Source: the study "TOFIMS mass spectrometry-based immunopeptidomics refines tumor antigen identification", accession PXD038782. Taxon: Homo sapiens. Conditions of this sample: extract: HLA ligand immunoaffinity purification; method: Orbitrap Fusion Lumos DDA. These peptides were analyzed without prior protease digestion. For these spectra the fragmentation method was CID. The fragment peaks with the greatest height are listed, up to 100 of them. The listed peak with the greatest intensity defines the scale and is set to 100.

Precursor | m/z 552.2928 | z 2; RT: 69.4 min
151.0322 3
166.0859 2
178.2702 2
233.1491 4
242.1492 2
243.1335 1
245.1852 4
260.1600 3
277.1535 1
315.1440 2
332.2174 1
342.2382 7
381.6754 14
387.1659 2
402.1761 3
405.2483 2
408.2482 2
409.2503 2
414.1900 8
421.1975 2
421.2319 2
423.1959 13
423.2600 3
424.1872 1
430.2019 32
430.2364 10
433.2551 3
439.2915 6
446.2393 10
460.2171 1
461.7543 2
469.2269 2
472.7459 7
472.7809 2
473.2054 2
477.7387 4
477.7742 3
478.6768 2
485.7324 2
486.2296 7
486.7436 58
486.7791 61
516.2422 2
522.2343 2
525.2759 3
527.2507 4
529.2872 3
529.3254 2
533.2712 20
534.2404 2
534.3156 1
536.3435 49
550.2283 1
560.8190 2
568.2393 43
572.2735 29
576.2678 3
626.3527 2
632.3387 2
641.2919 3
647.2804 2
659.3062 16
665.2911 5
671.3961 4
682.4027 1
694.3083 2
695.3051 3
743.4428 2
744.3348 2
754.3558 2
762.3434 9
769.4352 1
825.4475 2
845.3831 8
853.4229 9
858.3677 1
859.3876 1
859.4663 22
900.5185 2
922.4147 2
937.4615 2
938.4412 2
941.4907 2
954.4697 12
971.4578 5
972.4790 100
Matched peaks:
- y2 +LI, 245.1852
- y3 +P, 342.2382
- y4 +P, 439.2915
- y5 +P, 536.3435
- b3 +YPY, 424.1872
- b5 +GS, 568.2393
- b6 +P, 665.2911
- b7 +P, 762.3434
- b9 +PL, 972.4790
- y8-H2O, 825.4475
- b5-H2O, 550.2283
- b6-H2O, 647.2804
- b7-H2O, 744.3348
- b9-H2O, 954.4697
- internal-PPPL, 405.2483
Peptide candidates:
- YPYGSPPPLI, probability 95%
Modifications: none
Matched intensity: 35%
Bonds covered: 6 of 9
Protein: AT-rich interactive domain-containing protein 5B (ARID5B, Q14865)
Species: Homo sapiens
Observed mass: 1102.571 Da
Probable second peptide in the scan: VM(ox)PEVSWQL (2+), giving y2 260.1600, y3 446.2393, b4 473.2054, y4 533.2712, b5 572.2735, y5 632.3387, b6 659.3062, b7 845.3831